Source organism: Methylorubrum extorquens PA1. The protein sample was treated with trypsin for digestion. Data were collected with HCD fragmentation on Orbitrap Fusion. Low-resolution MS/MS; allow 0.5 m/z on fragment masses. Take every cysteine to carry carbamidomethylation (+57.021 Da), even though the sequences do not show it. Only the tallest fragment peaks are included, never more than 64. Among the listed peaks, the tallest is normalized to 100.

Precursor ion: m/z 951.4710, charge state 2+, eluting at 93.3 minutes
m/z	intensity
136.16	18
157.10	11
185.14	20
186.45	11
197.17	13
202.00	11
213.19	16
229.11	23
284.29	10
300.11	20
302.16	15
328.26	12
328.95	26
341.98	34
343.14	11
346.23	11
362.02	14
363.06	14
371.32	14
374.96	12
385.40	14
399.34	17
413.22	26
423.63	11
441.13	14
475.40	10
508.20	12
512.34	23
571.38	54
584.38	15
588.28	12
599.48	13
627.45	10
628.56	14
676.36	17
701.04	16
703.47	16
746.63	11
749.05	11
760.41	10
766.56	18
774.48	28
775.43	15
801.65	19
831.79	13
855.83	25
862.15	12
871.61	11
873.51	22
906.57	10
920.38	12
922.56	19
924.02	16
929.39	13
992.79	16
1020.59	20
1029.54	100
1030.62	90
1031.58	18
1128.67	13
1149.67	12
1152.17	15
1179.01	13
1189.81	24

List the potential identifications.
LDLAVDFVPMDDPEAVR
Match probability: 99%
Next best: none in contention

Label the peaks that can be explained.
y1-H2O: 157.10
b2: 229.11
y3-NH3: 328.26
b4: 413.22
b5: 512.34
y5: 571.38
b6: 627.45
b7: 774.48
b7 iso1: 775.43
b8: 873.51
y9: 1029.54
y10: 1128.67

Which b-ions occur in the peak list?
b2, b4, b5, b6, b7 and b8.